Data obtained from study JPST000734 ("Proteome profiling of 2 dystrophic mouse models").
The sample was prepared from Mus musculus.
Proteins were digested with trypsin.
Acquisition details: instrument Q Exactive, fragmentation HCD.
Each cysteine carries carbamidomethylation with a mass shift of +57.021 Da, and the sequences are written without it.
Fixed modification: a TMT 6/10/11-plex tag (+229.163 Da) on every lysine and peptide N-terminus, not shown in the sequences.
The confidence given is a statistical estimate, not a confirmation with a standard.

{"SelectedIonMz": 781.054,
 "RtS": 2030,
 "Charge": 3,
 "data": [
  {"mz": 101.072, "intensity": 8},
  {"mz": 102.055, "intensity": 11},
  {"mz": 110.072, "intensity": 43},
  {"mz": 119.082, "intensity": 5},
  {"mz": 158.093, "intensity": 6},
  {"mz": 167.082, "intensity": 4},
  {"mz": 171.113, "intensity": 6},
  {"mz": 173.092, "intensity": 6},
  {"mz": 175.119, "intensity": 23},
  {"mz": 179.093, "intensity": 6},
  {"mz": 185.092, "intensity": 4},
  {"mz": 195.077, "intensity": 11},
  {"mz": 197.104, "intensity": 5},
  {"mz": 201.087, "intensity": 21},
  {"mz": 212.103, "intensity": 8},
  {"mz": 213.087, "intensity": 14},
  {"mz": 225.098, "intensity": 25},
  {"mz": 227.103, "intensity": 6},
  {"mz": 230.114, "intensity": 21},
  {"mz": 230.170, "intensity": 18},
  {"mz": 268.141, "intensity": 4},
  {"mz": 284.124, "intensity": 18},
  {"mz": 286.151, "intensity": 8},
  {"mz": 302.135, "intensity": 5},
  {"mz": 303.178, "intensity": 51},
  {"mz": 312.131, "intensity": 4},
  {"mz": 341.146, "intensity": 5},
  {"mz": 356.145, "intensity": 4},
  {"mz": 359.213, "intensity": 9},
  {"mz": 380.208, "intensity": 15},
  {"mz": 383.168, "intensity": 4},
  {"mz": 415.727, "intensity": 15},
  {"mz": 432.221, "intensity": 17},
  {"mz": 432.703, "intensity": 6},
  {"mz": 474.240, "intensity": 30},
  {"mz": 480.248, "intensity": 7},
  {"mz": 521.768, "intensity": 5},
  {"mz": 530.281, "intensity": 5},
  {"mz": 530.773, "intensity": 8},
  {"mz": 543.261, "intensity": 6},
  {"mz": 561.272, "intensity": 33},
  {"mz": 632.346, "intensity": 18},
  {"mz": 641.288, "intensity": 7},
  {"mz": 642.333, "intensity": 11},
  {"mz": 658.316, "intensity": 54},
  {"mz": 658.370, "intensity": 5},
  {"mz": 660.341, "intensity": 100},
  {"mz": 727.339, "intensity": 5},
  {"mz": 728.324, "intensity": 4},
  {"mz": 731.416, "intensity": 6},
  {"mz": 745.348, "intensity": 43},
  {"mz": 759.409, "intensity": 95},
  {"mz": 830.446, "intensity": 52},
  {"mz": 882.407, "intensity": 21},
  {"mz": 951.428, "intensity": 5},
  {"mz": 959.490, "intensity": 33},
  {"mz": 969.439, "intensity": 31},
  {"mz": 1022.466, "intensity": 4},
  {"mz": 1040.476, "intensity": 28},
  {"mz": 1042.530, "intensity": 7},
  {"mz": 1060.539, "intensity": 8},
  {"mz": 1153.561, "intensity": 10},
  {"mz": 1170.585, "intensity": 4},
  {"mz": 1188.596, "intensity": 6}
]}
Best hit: EDSVVAETQLASHSPEEQR
How sure: very high
Close rivals: nothing close
PTMs: only the fixed ones | Molecular formula: C94[13C]4H158N27[15N]O38 | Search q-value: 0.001 | Source protein: LIM domain only 7 (Lmo7, A0AAQ4VMW3) | Location: 800-818
Fragment annotation:
| m/z | ion |
|---|---|
| 101.072 | imm. Q |
| 102.055 | imm. E |
| 110.072 | imm. H |
| 158.093 | y1-NH3 |
| 167.082 | SP-H2O internal |
| 171.113 | VA internal |
| 173.092 | AE-CO internal |
| 175.119 | y1 |
| 185.092 | SP internal |
| 197.104 | SH-CO internal |
| 201.087 | AE internal |
| 212.103 | TQ-H2O internal |
| 225.098 | SH internal |
| 227.103 | PE internal |
| 230.114 | TQ internal |
| 230.170 | cleaved tag |
| 284.124 | DSV-H2O internal |
| 286.151 | y2-NH3 |
| 302.135 | DSV internal |
| 303.178 | y2 |
| 312.131 | SHS internal |
| 356.145 | PEE internal |
| 359.213 | b1 |
| 383.168 | ASHS internal |
| 432.221 | y3 |
| 432.703 | y7-H2O²⁺ |
| 474.240 | b2 |
| 543.261 | b3-H2O |
| 561.272 | b3 |
| 632.346 | a4 |
| 641.288 | y5-NH3 |
| 642.333 | b4-H2O |
| 658.316 | y5 |
| 660.341 | b4 |
| 727.339 | y6-H2O |
| 728.324 | y6-NH3 |
| 731.416 | a5 |
| 745.348 | y6 |
| 759.409 | b5 |
| 830.446 | b6 |
| 882.407 | y7 |
| 951.428 | y8-H2O |
| 959.490 | b7 |
| 969.439 | y8 |
| 1022.466 | y9-H2O |
| 1040.476 | y9 |
| 1042.530 | b8-H2O |
| 1060.539 | b8 |
| 1153.561 | y10 |
| 1170.585 | b9-H2O |
| 1188.596 | b9 |